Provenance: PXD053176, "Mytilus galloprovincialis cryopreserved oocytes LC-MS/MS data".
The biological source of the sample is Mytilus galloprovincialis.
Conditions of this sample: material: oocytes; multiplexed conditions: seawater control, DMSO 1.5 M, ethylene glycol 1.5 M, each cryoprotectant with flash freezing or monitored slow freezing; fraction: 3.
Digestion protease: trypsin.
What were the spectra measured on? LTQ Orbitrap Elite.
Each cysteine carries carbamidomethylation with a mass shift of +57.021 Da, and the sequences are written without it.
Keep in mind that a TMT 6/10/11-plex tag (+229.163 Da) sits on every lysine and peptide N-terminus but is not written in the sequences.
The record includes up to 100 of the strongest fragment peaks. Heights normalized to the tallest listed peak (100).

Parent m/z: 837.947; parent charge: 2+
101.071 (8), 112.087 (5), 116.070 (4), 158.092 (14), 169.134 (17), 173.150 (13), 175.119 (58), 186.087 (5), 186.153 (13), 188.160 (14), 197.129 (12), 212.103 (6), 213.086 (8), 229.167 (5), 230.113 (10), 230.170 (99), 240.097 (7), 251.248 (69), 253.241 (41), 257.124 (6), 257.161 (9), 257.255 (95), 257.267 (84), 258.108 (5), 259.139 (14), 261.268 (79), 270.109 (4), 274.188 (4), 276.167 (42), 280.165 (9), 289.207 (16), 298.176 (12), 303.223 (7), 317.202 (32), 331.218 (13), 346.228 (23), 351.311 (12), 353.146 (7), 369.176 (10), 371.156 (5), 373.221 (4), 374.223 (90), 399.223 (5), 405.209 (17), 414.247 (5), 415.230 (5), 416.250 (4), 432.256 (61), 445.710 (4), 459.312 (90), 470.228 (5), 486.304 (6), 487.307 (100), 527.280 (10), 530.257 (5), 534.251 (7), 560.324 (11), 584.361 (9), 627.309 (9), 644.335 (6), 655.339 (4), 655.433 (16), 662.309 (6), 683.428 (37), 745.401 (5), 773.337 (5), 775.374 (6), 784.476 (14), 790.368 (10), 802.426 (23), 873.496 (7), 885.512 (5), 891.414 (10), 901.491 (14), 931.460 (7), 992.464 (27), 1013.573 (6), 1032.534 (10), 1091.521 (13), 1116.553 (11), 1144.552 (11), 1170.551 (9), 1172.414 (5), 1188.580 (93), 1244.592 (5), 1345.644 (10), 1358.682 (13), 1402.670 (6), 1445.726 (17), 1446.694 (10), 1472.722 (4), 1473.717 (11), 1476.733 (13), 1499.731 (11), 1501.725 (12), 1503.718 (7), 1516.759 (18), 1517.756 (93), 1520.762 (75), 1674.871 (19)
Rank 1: SGLPVTTQQEETR
Probability: 0.99
PTMs: only the fixed ones; Elemental formula: C67[13C]4H120N19[15N]O26; Matched intensity: 44%; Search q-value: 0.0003; Organism: Mytilus galloprovincialis; Neutral mass: 1673.879 Da
Fragment ions:
- y1, 175.12
- y2, 276.17
- y3, 405.21
- y4, 534.25
- y5, 662.31
- y6, 790.37
- y7, 891.41
- y8, 992.46
- y10, 1188.58
- y12, 1358.68
- b1, 317.20
- b2, 374.22
- b3, 487.31
- b4, 584.36
- b5, 683.43
- b6, 784.48
- b8, 1013.57
- y1-NH3, 158.09
- y2-NH3, 259.14
- y6-NH3, 773.34
- a1, 289.21
- a2, 346.23
- a3, 459.31
- a5, 655.43
- internal PVT-H2O, 280.17
- internal PVT, 298.18
- internal PVTT, 399.22
- internal PVTTQ, 527.28
- internal PVTTQQ, 655.34
- imm. Q, 101.07
- imm. R-NH3, 112.09
- whole tag, 230.17